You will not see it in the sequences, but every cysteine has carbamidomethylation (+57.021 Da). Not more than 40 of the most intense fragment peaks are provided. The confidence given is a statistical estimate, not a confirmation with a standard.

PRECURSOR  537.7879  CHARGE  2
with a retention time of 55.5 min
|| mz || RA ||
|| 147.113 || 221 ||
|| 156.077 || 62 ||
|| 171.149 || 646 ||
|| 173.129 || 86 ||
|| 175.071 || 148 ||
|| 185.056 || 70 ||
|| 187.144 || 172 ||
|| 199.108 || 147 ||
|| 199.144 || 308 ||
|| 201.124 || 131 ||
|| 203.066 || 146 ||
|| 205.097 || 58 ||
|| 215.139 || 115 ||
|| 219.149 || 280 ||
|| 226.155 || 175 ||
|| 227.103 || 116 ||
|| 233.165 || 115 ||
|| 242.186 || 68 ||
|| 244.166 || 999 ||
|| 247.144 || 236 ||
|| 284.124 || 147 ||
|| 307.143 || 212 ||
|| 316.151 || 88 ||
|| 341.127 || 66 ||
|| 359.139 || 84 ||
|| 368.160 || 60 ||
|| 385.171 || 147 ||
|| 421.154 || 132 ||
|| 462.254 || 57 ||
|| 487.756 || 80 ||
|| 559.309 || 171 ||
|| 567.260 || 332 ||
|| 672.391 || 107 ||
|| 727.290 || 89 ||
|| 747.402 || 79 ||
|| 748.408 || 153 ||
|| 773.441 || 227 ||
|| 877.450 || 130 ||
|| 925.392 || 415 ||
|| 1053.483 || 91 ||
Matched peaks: y_1 147.113, a_2 175.071, b_2-H2O 185.056, b_2 203.066, y_2-H2O 226.155, y_2 244.166, b_3-H2O 284.124, int(SLD) 316.151, b_4-H2O 385.171, y_5 559.309, y_6 672.391, y_7 773.441
Peptide call: DSVTISLDPK [confident]
PTMs: none; Formula: C46H79N11O18; Intensity explained: 37%; Bonds covered: 6 of 9; Protein: protein-glutamine gamma-glutamyltransferase (TGM3, F6YMM5); Organism: Equus caballus; Measured neutral mass: 1073.561 Da
Looks chimeric with: VVVFIKPTCPYCK (3+, m/z 537.62): b_2 199.144, y_2 307.143, y_4 567.260, y_5 727.290, y_7 925.392, y_8 1053.483

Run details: Organism: Equus caballus. Digestion was done with trypsin. Tandem mass spectra were obtained by HCD.